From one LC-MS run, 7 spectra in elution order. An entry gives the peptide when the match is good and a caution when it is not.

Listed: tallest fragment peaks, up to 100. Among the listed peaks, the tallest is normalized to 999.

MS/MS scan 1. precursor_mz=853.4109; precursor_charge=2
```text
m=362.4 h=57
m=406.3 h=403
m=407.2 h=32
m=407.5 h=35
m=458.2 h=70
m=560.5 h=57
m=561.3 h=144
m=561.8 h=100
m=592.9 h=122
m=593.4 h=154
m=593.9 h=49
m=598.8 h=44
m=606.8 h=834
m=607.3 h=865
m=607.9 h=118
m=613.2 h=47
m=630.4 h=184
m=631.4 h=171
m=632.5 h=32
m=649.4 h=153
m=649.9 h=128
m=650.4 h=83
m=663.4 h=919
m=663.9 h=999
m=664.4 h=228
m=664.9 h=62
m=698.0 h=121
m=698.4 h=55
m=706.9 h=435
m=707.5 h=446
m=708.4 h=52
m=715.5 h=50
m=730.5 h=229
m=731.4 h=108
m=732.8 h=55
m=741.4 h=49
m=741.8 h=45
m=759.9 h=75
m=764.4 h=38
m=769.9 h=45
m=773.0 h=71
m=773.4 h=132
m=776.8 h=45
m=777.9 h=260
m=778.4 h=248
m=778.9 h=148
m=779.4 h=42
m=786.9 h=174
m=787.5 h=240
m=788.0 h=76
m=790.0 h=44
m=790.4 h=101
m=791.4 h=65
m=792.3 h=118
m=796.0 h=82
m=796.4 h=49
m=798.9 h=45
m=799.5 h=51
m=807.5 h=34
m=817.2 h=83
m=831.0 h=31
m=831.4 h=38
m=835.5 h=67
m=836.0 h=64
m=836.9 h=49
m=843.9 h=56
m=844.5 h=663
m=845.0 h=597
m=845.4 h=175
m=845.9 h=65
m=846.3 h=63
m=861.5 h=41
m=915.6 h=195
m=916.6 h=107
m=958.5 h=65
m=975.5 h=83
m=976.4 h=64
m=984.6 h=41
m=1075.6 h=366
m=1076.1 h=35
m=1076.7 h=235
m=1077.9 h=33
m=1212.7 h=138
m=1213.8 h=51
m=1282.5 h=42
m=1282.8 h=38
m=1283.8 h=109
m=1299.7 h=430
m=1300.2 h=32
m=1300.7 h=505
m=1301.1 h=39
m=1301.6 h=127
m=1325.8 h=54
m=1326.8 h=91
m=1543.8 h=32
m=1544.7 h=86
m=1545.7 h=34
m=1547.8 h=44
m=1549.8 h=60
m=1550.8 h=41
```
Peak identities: -
Possible sequences: unassigned

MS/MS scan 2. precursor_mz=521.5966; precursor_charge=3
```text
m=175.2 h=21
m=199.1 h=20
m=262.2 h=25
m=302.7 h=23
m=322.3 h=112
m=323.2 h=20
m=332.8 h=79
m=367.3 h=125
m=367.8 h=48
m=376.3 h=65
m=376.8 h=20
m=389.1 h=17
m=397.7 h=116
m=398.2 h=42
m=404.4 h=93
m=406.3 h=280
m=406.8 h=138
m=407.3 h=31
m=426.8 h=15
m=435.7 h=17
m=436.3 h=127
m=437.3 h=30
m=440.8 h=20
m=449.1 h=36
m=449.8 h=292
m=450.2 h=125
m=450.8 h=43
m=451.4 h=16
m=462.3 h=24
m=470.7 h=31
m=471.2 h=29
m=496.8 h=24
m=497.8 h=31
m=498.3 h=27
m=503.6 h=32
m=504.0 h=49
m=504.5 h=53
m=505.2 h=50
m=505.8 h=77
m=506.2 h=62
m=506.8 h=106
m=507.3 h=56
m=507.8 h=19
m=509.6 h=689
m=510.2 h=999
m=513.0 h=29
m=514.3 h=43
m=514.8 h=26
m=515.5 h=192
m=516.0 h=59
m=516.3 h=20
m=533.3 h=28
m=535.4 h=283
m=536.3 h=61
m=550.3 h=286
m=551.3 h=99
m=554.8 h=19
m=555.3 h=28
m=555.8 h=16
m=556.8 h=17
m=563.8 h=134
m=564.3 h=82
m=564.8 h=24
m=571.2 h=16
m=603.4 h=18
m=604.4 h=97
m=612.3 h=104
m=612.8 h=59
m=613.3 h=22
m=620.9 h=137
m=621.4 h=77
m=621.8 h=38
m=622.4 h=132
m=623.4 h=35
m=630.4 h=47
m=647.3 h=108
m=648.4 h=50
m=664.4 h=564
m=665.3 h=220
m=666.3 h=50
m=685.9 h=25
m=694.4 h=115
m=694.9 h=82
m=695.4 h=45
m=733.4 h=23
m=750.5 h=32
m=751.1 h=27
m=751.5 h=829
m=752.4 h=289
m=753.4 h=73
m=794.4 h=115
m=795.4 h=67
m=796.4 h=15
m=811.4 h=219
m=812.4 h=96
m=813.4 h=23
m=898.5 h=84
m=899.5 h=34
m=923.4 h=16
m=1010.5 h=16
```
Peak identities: 175.2 y1 +R, 550.3 y4 +YDP, 471.2 y7++ +LYD, 506.8 y8++ +A, 622.4 b3 +(+304.21)-M(+15.99)VA, 898.5 b5 +LY, 449.8 b5++, 694.9 b9++, 604.4 b3-H2O, 623.4 b3 13C, 899.5 b5 13C
Possible sequences:
* (+304.21)-M(+15.99)VALYDYDPR - long shot

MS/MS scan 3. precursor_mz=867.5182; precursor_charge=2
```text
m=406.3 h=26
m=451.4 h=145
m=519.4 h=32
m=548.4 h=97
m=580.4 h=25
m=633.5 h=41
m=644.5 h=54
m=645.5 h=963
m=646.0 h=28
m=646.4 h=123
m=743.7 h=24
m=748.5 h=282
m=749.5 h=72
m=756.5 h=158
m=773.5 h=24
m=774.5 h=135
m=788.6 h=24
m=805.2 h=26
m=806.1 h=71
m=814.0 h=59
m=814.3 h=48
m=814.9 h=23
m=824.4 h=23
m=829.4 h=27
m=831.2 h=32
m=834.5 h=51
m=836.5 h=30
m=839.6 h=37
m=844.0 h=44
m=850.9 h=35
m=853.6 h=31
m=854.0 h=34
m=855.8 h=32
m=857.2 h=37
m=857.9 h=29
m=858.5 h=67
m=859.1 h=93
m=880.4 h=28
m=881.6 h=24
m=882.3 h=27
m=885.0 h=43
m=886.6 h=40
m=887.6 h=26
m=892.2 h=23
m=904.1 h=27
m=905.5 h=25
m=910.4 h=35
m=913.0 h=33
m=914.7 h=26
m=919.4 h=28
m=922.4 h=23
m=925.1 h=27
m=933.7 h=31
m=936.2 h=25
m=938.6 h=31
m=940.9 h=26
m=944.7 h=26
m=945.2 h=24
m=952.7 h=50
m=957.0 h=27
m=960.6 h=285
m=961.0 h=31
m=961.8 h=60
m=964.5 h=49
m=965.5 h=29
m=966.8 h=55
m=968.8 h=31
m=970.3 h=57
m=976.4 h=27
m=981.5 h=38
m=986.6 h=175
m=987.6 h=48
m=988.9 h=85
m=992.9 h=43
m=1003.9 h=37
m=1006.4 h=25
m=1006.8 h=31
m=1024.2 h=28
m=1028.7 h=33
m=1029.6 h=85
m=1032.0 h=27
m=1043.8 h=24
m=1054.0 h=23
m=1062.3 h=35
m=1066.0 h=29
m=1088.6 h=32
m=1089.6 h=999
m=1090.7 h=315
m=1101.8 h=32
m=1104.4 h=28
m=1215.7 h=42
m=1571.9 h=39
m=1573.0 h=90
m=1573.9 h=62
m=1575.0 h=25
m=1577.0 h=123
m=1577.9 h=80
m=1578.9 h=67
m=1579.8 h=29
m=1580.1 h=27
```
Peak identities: -
Possible sequences: no peptide assigned

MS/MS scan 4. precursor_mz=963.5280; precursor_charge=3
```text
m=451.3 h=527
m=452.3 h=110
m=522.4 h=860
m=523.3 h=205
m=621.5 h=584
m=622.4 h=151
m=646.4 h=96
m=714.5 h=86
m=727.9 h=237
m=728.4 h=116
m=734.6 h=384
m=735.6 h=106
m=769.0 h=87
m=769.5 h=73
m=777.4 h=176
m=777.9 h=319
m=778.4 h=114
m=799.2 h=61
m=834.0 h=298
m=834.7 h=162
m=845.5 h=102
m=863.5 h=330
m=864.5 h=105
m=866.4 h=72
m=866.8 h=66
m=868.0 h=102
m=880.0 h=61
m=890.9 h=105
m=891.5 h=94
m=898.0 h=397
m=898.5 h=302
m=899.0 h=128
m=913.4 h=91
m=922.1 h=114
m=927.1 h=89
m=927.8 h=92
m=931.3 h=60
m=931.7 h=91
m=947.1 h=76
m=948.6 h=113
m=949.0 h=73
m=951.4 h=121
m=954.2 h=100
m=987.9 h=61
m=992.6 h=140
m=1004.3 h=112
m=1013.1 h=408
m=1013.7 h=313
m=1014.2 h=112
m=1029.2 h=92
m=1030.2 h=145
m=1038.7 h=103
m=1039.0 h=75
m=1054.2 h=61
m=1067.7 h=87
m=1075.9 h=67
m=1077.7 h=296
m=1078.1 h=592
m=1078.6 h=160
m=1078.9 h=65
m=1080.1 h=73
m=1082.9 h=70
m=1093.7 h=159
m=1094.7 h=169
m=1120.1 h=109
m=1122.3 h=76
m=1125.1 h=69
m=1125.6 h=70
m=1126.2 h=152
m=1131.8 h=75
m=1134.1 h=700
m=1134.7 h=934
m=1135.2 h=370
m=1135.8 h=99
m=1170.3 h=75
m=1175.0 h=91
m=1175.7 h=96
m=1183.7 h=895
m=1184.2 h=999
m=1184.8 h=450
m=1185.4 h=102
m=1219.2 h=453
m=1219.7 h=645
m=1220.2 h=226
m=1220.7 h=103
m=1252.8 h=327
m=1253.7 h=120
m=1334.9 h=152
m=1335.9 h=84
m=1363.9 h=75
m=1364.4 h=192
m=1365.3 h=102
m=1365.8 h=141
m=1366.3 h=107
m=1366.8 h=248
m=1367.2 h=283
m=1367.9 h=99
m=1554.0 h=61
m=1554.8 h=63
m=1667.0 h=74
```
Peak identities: -
Possible sequences: no confident match

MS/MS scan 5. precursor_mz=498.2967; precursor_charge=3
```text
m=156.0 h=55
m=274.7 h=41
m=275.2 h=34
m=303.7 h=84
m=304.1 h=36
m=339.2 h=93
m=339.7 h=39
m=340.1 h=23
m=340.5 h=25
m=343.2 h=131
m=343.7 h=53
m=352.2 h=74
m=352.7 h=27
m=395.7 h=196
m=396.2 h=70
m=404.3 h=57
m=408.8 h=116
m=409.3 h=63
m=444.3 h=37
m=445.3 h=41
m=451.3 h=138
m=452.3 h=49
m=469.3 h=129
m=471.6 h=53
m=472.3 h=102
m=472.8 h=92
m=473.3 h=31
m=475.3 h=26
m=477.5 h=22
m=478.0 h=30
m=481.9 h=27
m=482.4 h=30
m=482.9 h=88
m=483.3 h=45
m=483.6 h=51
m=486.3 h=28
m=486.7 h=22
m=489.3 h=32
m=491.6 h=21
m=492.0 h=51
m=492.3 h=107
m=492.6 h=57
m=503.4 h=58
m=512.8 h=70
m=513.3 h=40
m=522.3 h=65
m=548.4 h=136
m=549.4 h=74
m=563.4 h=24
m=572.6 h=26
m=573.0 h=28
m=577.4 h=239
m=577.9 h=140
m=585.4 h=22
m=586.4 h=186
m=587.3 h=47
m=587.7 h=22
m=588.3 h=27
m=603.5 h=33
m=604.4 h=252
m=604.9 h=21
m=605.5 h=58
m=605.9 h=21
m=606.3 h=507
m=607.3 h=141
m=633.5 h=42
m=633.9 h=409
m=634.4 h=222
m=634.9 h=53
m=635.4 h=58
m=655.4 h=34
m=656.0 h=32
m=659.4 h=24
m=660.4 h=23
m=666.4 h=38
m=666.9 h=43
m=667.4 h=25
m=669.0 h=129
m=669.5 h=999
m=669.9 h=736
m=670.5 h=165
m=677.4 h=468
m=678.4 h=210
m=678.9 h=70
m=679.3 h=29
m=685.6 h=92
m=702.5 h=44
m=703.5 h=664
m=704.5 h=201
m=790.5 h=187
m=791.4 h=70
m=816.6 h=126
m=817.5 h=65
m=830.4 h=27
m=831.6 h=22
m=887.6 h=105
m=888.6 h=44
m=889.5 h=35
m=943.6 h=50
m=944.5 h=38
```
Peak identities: 451.3 y1 +K(+304.21), 548.4 y2 +P, 702.5 y4 +PG, 395.7 y5++ +S, 492.3 precursor-H2O+++, 452.3 y1 13C
Possible sequences:
* (+304.21)-GERGSPGPK(+304.21) - toss-up

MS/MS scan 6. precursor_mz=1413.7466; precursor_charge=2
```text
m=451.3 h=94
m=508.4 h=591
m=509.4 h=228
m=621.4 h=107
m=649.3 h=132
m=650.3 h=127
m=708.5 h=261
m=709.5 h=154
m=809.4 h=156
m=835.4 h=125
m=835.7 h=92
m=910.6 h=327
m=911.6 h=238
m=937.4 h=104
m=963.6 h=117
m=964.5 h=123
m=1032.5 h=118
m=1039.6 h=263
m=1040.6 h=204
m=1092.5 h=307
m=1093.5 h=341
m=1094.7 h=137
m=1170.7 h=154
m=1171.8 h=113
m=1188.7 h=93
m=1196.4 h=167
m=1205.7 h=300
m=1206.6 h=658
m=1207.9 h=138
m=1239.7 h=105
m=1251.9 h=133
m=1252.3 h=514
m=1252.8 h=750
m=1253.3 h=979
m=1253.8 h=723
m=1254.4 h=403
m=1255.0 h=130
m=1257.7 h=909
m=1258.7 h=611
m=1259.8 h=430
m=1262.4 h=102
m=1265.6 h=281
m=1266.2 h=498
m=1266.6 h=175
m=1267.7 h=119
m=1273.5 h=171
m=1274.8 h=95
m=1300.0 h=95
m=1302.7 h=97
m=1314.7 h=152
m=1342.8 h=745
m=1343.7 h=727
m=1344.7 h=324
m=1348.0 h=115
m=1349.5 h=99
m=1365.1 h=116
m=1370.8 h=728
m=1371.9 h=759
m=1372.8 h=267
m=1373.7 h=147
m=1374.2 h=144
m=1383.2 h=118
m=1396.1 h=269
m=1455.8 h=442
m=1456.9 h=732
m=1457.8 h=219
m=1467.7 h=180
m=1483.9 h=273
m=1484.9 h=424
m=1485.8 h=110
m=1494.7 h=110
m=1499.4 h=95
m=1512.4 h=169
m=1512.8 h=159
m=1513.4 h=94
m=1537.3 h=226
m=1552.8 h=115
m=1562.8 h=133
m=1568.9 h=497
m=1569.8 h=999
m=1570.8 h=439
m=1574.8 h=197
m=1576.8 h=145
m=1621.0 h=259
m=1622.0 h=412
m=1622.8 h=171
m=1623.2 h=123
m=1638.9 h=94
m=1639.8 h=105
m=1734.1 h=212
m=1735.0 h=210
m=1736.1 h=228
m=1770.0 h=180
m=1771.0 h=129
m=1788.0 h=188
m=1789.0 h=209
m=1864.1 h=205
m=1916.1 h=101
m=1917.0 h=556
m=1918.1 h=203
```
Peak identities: -
Possible sequences: unknown

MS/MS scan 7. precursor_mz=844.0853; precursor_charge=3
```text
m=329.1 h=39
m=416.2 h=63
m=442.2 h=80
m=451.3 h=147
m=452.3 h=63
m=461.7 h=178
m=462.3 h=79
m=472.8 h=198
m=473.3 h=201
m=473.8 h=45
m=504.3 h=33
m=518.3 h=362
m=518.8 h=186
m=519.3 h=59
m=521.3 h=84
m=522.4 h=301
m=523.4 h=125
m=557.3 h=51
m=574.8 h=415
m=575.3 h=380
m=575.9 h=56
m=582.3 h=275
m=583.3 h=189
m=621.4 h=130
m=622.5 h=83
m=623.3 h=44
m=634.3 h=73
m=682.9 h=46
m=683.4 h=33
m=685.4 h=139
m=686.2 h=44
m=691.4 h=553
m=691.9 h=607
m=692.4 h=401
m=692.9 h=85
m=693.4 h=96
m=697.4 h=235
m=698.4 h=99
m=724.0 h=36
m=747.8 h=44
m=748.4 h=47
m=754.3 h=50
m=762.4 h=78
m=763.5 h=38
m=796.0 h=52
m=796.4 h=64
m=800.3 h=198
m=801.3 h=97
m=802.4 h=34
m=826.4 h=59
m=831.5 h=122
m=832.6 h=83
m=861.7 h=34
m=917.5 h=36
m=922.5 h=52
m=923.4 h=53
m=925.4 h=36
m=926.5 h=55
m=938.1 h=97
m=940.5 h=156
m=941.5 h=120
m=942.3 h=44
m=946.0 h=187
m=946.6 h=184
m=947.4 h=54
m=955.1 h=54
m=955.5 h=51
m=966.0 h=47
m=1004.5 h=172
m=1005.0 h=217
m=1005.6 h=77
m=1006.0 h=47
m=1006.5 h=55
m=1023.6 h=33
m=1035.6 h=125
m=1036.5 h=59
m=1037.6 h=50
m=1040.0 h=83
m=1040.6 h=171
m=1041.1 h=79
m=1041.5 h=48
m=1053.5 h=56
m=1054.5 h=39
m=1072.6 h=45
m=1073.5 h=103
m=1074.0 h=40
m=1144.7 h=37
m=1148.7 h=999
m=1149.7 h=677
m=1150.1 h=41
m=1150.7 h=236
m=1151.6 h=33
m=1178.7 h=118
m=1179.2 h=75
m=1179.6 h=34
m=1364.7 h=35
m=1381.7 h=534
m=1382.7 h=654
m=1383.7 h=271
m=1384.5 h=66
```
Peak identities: -
Possible sequences: no confident match

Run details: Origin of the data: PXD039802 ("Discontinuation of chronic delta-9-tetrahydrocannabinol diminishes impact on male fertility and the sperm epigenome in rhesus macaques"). Sample origin: Macaca mulatta. Adult male rhesus macaques consumed daily THC edibles with stepwise dose increases, then stopped THC; each animal served as its own control. Seminal fluid was sampled before THC, at moderate and heavy THC doses, and after discontinuation, and compared by TMT quantitative proteomics. The protease used was trypsin. These spectra were measured on Orbitrap Fusion. Fragment tolerance: 0.5 m/z.